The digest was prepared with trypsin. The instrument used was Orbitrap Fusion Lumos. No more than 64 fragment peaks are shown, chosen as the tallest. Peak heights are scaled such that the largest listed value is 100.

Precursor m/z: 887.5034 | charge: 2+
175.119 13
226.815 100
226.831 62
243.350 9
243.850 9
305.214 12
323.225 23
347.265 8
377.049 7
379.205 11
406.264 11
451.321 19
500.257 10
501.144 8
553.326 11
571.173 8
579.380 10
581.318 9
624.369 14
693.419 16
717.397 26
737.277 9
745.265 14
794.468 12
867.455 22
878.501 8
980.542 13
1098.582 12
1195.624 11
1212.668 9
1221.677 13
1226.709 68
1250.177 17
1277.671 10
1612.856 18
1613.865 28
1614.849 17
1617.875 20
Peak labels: 451.321 y1 +K[+304.2071], 579.380 y2 +Q, 693.419 y3 +N, 794.468 y4 +T, 1221.677 y8, 406.264 b1 +[+304.2071]-T, 553.326 b2 +F, 624.369 b3 +A, 867.455 b5 +QD, 980.542 b6 +L, 1195.624 b8 +TN, 878.501 precursor-18(2+), 305.214 tag ion
Assignment: [+304.2071]-TFAQDLTNQK[+304.2071], almost certain
Modified residues: a TMTpro tag on the N-terminus and a TMTpro tag on K10
Elemental formula: C66[13C]14H130N16[15N]4O24
Precursor mass error: +0.3 ppm
Share of listed intensity explained: 25%
Bond coverage: 8 of 9
Observed mass: 1772.992 Da
Residues the ladder does not order: Q4-D5